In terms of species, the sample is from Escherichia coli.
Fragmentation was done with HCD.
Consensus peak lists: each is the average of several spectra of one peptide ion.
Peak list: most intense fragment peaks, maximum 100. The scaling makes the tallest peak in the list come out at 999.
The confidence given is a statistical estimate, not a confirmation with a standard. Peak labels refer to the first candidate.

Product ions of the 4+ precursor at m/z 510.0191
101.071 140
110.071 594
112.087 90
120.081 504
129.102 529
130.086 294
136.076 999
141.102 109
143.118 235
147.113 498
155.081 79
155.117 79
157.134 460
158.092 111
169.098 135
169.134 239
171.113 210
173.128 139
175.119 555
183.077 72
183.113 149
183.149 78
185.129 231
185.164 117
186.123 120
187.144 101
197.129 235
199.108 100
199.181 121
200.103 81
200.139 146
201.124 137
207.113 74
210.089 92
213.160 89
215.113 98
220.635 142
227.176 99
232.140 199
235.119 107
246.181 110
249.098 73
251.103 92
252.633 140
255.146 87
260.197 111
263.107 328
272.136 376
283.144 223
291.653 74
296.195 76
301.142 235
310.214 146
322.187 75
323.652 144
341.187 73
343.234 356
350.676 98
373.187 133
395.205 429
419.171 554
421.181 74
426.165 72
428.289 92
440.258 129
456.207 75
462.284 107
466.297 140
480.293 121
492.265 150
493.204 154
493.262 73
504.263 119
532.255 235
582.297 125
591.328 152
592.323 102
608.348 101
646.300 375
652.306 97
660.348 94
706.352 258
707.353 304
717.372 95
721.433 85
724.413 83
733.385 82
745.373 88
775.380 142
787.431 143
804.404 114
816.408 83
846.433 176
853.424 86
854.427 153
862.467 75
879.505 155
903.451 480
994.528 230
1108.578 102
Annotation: immonium Q = 101.071; immonium H = 110.071; immonium R-17 = 112.087; y(1)-18 = 129.102; y(1)-17 = 130.086; y(1) = 147.113; b(3)(2+) = 210.089; y(2) = 246.181; b(2) = 272.136; b(5)(2+) = 323.652; y(3) = 343.234; b(6)(2+) = 373.187; b(3) = 419.171; y(8)(2+) = 440.258; y(4)-18 = 462.284; y(4) = 480.293; a(4) = 504.263; b(4) = 532.255; b(5)-64 = 582.297; y(5)-17 = 591.328; y(5)-17 iso1 = 592.323; y(5) = 608.348; b(5) = 646.300; b(13)-18(2+) = 706.352; a(6) = 717.372; y(6) = 721.433; b(6) = 745.373; b(7) = 816.408; y(8) = 879.505; y(9) = 994.528; y(10) = 1108.578
Possible sequences:
1. RN(+0.98)M(+15.99)INVALNN(+0.98)GTLQHPVK [98%]
Calculated monoisotopic mass: 2036.0473 Da; Explained intensity: 36%; Protein's organism: Escherichia coli